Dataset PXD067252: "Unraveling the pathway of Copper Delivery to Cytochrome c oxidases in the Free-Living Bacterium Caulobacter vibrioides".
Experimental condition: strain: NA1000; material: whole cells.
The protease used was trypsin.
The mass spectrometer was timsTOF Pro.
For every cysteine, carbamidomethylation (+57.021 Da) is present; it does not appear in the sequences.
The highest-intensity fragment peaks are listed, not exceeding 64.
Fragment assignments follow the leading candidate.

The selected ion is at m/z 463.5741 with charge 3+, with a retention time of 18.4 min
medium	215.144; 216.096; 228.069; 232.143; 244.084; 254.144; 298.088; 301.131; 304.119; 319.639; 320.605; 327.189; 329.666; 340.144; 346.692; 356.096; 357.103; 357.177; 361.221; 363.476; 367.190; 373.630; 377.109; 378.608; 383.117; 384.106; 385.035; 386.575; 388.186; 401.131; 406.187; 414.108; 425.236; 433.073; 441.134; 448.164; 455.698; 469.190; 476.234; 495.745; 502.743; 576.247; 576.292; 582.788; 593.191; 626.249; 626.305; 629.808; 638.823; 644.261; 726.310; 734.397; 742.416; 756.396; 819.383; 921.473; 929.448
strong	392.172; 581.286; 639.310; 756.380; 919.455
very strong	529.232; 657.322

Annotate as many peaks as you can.
232.143	y2
392.172	y3
529.232	y4
657.322	y5
756.396	y6
919.455	y7
581.286	y9++
357.177	b3
629.808	y10-NH3++

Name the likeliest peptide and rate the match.
* LNEIYVKHCGR (0.99)

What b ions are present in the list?
b3.

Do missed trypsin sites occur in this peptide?
1 altogether: after K7.

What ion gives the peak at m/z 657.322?
m/z 657.322 represents y5, namely the last 5 residues (KHCGR), charge 1+.